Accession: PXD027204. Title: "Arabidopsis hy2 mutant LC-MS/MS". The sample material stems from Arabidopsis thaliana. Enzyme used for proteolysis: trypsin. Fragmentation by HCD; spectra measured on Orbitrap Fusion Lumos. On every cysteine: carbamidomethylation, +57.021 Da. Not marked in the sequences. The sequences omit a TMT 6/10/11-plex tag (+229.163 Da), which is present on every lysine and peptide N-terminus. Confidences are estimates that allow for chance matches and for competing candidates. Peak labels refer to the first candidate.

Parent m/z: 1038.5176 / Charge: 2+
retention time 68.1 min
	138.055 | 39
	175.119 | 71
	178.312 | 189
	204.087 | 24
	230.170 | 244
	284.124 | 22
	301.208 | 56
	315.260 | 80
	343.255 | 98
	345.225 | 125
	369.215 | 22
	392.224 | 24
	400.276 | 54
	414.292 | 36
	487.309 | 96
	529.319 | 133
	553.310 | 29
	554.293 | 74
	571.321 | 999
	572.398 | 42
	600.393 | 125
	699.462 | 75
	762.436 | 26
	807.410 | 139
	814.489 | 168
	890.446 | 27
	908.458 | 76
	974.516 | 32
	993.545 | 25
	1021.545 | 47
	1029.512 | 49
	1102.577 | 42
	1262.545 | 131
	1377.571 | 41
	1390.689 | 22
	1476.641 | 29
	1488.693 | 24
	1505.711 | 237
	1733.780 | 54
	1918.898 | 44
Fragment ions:
* 175.119 = y1
* 345.225 = y3
* 571.321 = y5
* 1262.545 = y11
* 1377.571 = y12
* 1476.641 = y13
* 1733.780 = y16
* 343.255 = b1
* 400.276 = b2
* 487.309 = b3
* 600.393 = b4
* 699.462 = b5
* 814.489 = b6
* 974.516 = b7
* 1102.577 = b8
* 1390.689 = b11
* 1505.711 = b12
* 553.310 = y5-H2O
* 554.293 = y5-NH3
* 1488.693 = b12-NH3
* 315.260 = a1
* 572.398 = a4
* 1029.512 = precursor-H2O++
* 284.124 = internal PEG
* 230.170 = whole tag
Suggested sequence: IGSLVDCQSSNDPEGLR
How sure: 0.99
Chemical formula: C82[13C]4H143N24[15N]O32S
Theoretical neutral mass: 2075.0156 Da
Precursor mass error: +2.4 ppm
Cleavages seen: 12 of 16
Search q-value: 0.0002
Neutral mass: 2075.021 Da